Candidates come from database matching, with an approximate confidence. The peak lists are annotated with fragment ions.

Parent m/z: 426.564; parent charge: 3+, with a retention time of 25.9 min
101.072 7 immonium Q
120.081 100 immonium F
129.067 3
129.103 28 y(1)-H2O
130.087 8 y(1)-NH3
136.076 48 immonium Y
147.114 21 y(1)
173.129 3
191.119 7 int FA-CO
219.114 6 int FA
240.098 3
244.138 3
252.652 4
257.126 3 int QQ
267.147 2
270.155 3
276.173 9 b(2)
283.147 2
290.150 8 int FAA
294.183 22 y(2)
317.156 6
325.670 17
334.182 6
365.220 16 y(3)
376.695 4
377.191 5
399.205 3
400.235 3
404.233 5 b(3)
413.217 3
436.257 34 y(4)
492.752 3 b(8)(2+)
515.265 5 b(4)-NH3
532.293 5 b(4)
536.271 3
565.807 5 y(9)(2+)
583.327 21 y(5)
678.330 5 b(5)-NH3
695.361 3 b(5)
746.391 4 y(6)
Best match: FKQQYFAAFK (firm)
Mods: none
Calculated mass: 1276.6604 Da
Backbone bonds with an ion: 9 of 9
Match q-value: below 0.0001
Residues the ladder does not order: none

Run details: Protein cleavage by trypsin. Run on Orbitrap Exploris 480, fragmented with HCD.